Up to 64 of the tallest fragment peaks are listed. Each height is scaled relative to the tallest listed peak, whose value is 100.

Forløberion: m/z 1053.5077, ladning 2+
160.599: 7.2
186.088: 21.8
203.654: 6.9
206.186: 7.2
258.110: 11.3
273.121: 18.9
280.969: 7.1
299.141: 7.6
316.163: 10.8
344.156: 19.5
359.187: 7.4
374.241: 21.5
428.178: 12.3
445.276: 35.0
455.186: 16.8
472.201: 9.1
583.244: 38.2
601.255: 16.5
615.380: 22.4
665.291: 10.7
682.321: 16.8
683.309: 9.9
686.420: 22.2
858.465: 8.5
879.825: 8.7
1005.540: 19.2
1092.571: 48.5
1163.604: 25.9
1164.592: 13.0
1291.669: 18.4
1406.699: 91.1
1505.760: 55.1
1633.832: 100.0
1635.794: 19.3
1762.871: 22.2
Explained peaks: y3+ +NIK at 374.241, y4+ +A at 445.276, y6+ +GI at 615.380, y7+ +A at 686.420, y8+ +D[Carbamidomethyl] at 858.465, y9+ +F at 1005.540, y10+ +S at 1092.571, y11+ +A at 1163.604, y12+ +Q at 1291.669, y13+ +D at 1406.699, y14+ +V at 1505.760, y16+ +GA at 1633.832, y17+ +E at 1762.871, b3+ +GTN at 273.121, b4+ +A at 344.156, b7+ +EGA at 601.255, b5-H2O+ at 455.186, b7-H2O+ at 583.244, b8-H2O+ at 682.321, b8-NH3+ at 683.309, a4+ at 316.163, int(NA) at 186.088, int(AEG) at 258.110
Interpretation: GTNAEGAVDQASFD[Carbamidomethyl]AGIANIK
Confidence: 90%
Theoretical neutral mass: 2105.0025 Da | Precursor error: -0.8 ppm | Share of listed intensity explained: 85% | Cleavages seen: 14 of 20 | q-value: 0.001 | Protein match: Tetratricopeptide repeat-containing protein (SAMN05444388_1117, A0A1M5T6F1) | Protein positions: 353-373 | Precursor neutral mass: 2105.001 Da | Order not shown by the fragments: G1-N3, G6-A7, G16-I17, N19-K21

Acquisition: Species of origin: Flavobacterium johnsoniae. Experimental condition: strain: CJ1827 (streptomycin-resistant derivative of ATCC 17061); material: cell lysate; medium: Casitone Yeast Extract (CYE); extract: anti-GFP co-immunoprecipitation after DSSO cross-linking. Proteolysis: trypsin. Spectrometer: Q Exactive Plus. Multiply charged fragments may be listed at their singly charged m/z, since the data were charge-deconvoluted.